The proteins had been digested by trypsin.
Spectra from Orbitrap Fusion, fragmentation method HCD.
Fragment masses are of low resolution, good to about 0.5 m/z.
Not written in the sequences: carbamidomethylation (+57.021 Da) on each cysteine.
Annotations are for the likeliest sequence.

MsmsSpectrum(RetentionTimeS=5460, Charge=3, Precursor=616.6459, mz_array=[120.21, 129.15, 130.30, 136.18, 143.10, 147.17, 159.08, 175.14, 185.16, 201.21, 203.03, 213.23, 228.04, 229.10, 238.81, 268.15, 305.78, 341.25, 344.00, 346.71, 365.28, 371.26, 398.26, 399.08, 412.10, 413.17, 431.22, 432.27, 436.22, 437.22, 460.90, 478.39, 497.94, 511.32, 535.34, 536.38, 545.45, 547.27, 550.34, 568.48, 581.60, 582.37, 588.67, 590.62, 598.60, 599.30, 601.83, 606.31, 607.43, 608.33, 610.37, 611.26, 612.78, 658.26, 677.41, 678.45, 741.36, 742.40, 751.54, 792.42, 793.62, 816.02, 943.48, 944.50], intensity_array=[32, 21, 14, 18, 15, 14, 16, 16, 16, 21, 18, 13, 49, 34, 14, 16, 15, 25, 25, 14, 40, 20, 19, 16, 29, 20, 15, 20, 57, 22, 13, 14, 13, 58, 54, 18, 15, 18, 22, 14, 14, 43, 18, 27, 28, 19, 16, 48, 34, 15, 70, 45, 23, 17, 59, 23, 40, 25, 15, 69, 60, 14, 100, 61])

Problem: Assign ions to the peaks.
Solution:
mz,ion
120.21,F immonium
129.15,y1-18
147.17,y1
268.15,y5(2+)
365.28,y3
436.22,y4
437.22,y4 isotope
535.34,y5
536.38,y5 isotope
606.31,y6
610.37,b6
612.78,b12-18(2+)
677.41,y7
678.45,y7 isotope
741.36,b7
792.42,y8
816.02,b16(2+)
943.48,b9
944.50,b9 isotope

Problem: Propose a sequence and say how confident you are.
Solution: VPDAQVMSDLDAAVAFAK
Est. probability: 0.99

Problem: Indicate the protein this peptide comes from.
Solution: Dienelactone hydrolase family protein (KEC54_10230, A0AAX3WMI3), residues 137 to 154 (shared; other genes: 2).

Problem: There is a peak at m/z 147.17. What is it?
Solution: Identity of m/z 147.17: y1 - the last residue (K), charge 1+.